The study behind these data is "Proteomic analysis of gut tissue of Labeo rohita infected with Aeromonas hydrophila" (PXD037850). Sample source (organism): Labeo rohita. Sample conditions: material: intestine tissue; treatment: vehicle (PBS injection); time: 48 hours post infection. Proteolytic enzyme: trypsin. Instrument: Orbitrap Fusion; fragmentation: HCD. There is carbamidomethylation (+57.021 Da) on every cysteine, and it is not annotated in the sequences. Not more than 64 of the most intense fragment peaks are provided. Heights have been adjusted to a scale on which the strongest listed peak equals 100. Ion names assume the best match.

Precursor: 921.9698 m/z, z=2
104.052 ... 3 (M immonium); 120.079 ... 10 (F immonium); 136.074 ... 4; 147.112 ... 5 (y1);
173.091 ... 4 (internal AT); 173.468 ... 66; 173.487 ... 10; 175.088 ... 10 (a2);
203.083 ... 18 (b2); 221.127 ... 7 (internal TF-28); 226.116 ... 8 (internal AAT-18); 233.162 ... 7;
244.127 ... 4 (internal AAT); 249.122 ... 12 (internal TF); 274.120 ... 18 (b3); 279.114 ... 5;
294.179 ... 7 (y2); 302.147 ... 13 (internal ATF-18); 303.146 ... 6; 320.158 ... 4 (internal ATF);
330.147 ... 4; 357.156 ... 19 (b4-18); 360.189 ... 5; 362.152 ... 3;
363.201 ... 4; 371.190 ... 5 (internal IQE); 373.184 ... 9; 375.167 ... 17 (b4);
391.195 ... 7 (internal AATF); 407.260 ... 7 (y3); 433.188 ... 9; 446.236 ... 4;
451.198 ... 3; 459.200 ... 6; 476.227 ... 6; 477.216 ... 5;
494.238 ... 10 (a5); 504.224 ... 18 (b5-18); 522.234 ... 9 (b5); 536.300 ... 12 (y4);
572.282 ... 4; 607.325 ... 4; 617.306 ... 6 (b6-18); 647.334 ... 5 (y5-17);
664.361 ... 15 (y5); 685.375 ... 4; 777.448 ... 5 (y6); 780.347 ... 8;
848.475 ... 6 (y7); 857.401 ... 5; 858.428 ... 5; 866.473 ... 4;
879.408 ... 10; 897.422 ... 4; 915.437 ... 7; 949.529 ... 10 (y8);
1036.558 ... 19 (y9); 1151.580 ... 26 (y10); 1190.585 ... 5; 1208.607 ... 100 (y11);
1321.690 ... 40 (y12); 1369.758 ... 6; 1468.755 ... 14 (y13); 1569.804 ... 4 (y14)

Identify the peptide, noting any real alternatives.
MAATFIGN[Deamidated]STAIQELFK, 0.99

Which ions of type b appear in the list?
b2, b3, b4 and b5.

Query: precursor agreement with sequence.
The m/z should be 921.9689 in theory, so the error is +0.9 ppm.

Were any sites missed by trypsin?
There are none.